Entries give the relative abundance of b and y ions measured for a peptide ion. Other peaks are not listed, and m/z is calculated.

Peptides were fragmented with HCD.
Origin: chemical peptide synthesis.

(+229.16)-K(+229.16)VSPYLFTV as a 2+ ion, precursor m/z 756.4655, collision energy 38
517.326, 1000 <b5²⁺>
573.868, 760 <b6²⁺>
647.402, 190 <b7²⁺>
219.134, 140 <y2>
1033.645, 90 <b5>
587.428, 80 <b1>
773.529, 70 <b3>
1146.729, 60 <b6>
686.497, 50 <b2>
697.926, 40 <b8²⁺>
435.794, 30 <b4²⁺>
118.086, 10 <y1>
366.202, 10 <y3>
1293.797, 10 <b7>

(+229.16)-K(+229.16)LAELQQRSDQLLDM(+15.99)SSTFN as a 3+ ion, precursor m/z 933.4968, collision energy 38
814.480, 1000 <b10²⁺>
1049.107, 905 <b14²⁺>
878.510, 540 <b11²⁺>
280.129, 524 <y2>
133.061, 476 <y1>
935.052, 445 <b12²⁺>
450.800, 317 <b4²⁺>
991.594, 317 <b13²⁺>
587.428, 254 <b1>
571.371, 159 <b6²⁺>
386.278, 143 <b3²⁺>
900.592, 127 <b4>
507.342, 111 <b5²⁺>
350.760, 95 <b2²⁺>
713.451, 95 <b8²⁺>
294.218, 79 <b1²⁺>
635.400, 79 <b7²⁺>
700.512, 64 <b2>
771.549, 64 <b3>
381.177, 48 <y3>
468.209, 32 <y4>
1122.625, 32 <b15²⁺>
1166.141, 16 <b16²⁺>

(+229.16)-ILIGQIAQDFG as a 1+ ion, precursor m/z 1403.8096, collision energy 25
867.586, 1000 <b6>
1181.709, 900 <b9>
938.624, 740 <b7>
569.422, 700 <b3>
754.502, 600 <b5>
1066.682, 480 <b8>
1328.778, 440 <b10>
456.338, 360 <b2>
343.254, 240 <b1>
1061.563, 150 <y10>
626.444, 110 <b4>
948.479, 70 <y9>

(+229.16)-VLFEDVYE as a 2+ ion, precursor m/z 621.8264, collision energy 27
932.529, 1000 <b6>
833.461, 790 <b5>
311.124, 410 <y2>
1095.592, 140 <b7>
148.060, 100 <y1>
589.391, 60 <b3>
442.323, 40 <b2>
718.434, 40 <b4>
329.239, 20 <b1>

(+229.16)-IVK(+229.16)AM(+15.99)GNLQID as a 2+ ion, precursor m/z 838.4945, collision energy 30
715.434, 1000 <b9²⁺>
771.976, 570 <b10²⁺>
651.404, 260 <b8²⁺>
594.862, 150 <b7²⁺>
343.254, 120 <b1>
799.581, 60 <b3>
1333.735, 50 <y10>
247.129, 40 <y2>
442.323, 40 <b2>
509.330, 40 <b5²⁺>
870.618, 40 <b4>
375.187, 30 <y3>
537.841, 30 <b6²⁺>
134.045, 20 <y1>
1188.718, 20 <b7>
1301.802, 20 <b8>

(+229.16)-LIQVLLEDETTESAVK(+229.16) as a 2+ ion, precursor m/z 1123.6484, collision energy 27
376.276, 1000 <y1>
683.465, 900 <b4>
796.549, 750 <b5>
909.633, 570 <b6>
584.397, 560 <b3>
633.413, 550 <y4>
1093.594, 550 <y8>
343.254, 520 <b1>
456.338, 510 <b2>
1337.663, 420 <y10>
1038.676, 410 <b7>
1450.747, 390 <y11>
1153.703, 360 <b8>
1208.621, 340 <y9>
1563.832, 310 <y12>
475.344, 270 <y2>
546.381, 250 <y3>
863.504, 200 <y6>
1871.021, 200 <b15>
762.456, 190 <y5>
964.551, 180 <y7>

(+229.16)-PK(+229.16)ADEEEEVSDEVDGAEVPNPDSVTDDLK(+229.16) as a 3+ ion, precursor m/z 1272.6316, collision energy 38
844.425, 1000 <b11²⁺>
693.861, 909 <b8²⁺>
908.946, 909 <b12²⁺>
489.360, 818 <y2>
376.276, 636 <y1>
743.396, 545 <b9²⁺>
820.461, 545 <y5>
1015.994, 545 <b14²⁺>
435.776, 455 <b4²⁺>
604.387, 455 <y3>
1429.737, 455 <y11>
1006.562, 364 <y7>
1044.505, 364 <b15²⁺>
1218.641, 364 <y9>
629.340, 273 <b7²⁺>
786.911, 273 <b10²⁺>
870.545, 273 <b4>
958.480, 273 <b13²⁺>
609.824, 182 <y9²⁺>
719.414, 182 <y4>
1080.023, 182 <b16²⁺>
1144.545, 182 <b17²⁺>
500.297, 91 <b5²⁺>
564.819, 91 <b6²⁺>
919.530, 91 <y6>
1386.715, 91 <b8>